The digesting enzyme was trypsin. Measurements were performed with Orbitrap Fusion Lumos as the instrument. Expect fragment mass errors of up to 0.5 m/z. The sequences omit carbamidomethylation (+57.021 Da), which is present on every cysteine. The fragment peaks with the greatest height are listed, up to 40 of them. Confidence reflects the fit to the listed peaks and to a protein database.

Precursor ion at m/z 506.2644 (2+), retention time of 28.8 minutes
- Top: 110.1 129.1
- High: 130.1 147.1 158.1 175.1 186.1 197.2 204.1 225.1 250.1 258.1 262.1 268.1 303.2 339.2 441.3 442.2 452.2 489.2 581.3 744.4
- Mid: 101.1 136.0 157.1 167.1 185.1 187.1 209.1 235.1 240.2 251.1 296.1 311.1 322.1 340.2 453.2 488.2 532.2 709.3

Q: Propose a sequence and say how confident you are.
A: [Carbamyl]-SHAIEQVGK
How sure: 90%

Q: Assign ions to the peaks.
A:
110.1	immonium H
129.1	y1-H2O
204.1	y2
339.2	b3
268.1	b2
744.4	y7
147.1	y1
303.2	y3
452.2	b4
186.1	y2-H2O
250.1	b2-H2O
441.3	y8²⁺
581.3	b5
240.2	a2
709.3	b6
311.1	a3

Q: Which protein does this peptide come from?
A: Ketol-acid reductoisomerase (NADP(+)) (ilvC, P58256), residues 467 to 475.

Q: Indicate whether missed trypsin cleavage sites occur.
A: No.

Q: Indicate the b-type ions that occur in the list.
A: b2, b3, b4, b5 and b6.

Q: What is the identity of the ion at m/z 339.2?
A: It is b3 at m/z 339.2: the first 3 residues (SHA), charge 1+.